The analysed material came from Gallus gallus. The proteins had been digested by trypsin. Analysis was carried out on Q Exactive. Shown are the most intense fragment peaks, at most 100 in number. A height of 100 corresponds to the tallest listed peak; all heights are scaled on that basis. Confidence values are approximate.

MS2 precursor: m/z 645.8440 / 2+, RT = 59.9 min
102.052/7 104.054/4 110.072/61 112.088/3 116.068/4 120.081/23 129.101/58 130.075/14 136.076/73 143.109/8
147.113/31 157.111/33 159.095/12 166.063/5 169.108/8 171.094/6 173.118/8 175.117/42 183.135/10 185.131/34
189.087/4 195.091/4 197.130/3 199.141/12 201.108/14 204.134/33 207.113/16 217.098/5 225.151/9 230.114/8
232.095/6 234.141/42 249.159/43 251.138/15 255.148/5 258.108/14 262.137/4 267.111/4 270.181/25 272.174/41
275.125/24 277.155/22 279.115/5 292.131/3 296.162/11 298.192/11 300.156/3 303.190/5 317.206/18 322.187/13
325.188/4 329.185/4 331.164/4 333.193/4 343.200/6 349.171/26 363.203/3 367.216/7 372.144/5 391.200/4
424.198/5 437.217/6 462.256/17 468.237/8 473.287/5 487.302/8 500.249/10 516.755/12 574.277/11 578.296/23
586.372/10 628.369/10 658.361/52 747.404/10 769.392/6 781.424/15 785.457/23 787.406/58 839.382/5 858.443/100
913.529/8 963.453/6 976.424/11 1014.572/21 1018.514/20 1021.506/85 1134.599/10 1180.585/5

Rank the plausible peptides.
1) GVIYAEGQNLAR, 99%

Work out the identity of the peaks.
| m/z | ion |
|---|---|
| 858.443 | y8 |
| 1021.506 | y9 |
| 136.076 | imm(Y) |
| 129.101 | a2 |
| 787.406 | y7 |
| 658.361 | y6 |
| 175.117 | y1 |
| 270.181 | b3 |
| 258.108 | internal AEG |
| 1134.599 | y10 |
| 769.392 | y7-H2O |
| 473.287 | y4 |
| 112.088 | imm(R-NH3) |

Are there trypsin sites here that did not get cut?
Zero missed sites.

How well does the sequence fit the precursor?
Taking 645.8437 as the calculated m/z, the error equals +0.5 ppm.

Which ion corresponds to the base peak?
m/z 858.443 is identified as y8, representing the last 8 residues (AEGQNLAR), charge 1+.

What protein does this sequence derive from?
Cytosol aminopeptidase (LAP3, A0A8V0YG48), residues 215 to 226 (other genes whose proteins hold it: 1).